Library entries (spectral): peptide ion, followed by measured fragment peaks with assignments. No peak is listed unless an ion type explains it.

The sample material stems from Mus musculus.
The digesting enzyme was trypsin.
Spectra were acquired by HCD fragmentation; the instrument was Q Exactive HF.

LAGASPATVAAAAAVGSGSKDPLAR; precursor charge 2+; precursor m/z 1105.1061
175.119 156 y(1)
242.151 49 b(3)
252.134 46 internal PAT-H2O
270.144 47 internal PAT
369.216 50 internal PATV
382.209 60 b(5)-H2O
400.220 46 b(5)
456.293 999 y(4)
571.325 52 y(5)
651.346 84 b(8)-H2O
669.358 69 b(8)
750.415 85 b(9)-H2O
768.424 76 b(9)
821.444 84 y(18)++
839.464 56 b(10)
843.465 71 y(8)
905.498 359 y(20)++
910.497 44 b(11)
930.491 66 y(9)
949.015 100 y(21)++
987.523 335 y(10)
1013.049 93 y(23)++
1086.594 178 y(11)
1096.083 72 p-H2O++
1096.601 90 p-NH3++
1157.622 233 y(12)
1228.670 296 y(13)
1299.706 295 y(14)
1370.733 266 y(15)
1441.776 509 y(16)
1540.851 123 y(17)
1641.888 85 y(18)
1753.901 137 b(21)
1810.008 166 y(20)
Assignment confidence: 99%